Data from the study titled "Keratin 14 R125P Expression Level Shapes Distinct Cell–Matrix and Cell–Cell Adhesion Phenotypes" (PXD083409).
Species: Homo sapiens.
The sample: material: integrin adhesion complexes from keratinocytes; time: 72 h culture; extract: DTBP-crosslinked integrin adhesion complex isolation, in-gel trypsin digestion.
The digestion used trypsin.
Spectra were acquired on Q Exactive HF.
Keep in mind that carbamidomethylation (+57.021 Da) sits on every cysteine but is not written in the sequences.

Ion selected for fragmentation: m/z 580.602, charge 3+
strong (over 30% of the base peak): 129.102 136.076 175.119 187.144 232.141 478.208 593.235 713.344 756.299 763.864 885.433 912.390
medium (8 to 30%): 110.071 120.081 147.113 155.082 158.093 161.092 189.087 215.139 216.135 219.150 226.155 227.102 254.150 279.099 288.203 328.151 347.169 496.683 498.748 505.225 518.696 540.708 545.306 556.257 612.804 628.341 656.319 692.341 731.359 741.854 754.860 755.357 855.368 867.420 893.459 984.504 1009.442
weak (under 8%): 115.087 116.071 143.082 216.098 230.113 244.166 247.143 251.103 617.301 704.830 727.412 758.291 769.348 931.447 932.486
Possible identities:
#1 TSSKPETPGVYDMDGR	99%
Modified residues: none | Chemical formula: C72H114N20O28S | Intensity explained: 50% | Cleavages seen: 10 of 15 | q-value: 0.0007 | Source protein: Laminin subunit alpha-3 (LAMA3, Q16787) | Residues: 2508-2523 | Taxon: Homo sapiens | Measured neutral mass: 1738.784 Da | Specificity: one end was not made by the enzyme | Order taken from the database: T1-S2, S3-T7
Fragment ions: {"y1": 175.119, "y2": 232.141, "y3": 347.169, "y4": 478.208, "y5": 593.235, "y6": 756.299, "y7": 855.368, "y8": 912.390, "y9": 1009.442, "y9++": 505.225, "b2": 189.087, "b7": 731.359, "b9": 885.433, "b10": 984.504, "y1-NH3": 158.093, "b7-H2O": 713.344, "b9-H2O": 867.420, "a2": 161.092, "internal PG": 155.082, "internal SK": 216.135, "internal KP": 226.155, "internal PE": 227.102, "internal YD-CO": 251.103, "internal PGV": 254.150, "internal YD": 279.099, "internal PET": 328.151, "imm(Y)": 136.076}